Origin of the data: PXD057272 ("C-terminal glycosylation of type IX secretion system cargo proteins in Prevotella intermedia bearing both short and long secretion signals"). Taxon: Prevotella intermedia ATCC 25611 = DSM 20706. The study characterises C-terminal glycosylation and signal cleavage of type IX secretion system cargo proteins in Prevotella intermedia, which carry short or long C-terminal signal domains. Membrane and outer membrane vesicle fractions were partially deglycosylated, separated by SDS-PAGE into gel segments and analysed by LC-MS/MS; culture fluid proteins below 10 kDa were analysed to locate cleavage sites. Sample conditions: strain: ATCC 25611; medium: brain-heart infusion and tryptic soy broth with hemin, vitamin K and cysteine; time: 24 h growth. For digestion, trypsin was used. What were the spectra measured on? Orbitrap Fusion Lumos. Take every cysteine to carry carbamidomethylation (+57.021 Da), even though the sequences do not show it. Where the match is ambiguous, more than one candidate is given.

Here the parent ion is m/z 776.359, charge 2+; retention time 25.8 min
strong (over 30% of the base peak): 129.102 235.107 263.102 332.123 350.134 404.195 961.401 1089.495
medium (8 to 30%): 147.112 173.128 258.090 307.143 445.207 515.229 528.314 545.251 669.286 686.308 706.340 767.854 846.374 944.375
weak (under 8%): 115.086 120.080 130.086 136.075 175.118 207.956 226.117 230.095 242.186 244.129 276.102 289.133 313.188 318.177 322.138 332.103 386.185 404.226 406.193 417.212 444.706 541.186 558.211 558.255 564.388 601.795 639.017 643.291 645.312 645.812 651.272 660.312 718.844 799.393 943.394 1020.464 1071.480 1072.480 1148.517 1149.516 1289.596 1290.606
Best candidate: DFSIKDGEQQPCK (99%)
Mods: only the fixed ones
Calculated monoisotopic mass: 1550.7035 Da
Backbone bonds with an ion: 11 of 12
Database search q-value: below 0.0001
Measured neutral mass: 1550.703 Da
Peak annotations: F immonium (120.080) | y1-H2O (129.102) | y1-NH3 (130.086) | y1 (147.112) | internal-QP (226.117) | internal-PC-CO (230.095) | a2 (235.107) | internal-IK (242.186) | internal-KD (244.129) | internal-PC (258.090) | b2 (263.102) | y2-H2O (289.133) | y2 (307.143) | a3 (322.138) | b3-H2O (332.123) | b3 (350.134) | y3-H2O (386.185) | y3 (404.195) | b4-H2O (445.207) | y4-NH3 (515.229) | y9++ (545.251) | y10++ (601.795) | y5-NH3 (643.291) | y11++ (645.312) | y11++ isotope (645.812) | y5 (660.312) | b6 (706.340) | y12++ (718.844) | y7 (846.374) | y8-H2O (943.394) | y8-NH3 (944.375) | y8 (961.401) | b9 (1020.464) | y9-H2O (1071.480) | y9-NH3 (1072.480) | y9 (1089.495) | b10 (1148.517) | b10 isotope (1149.516)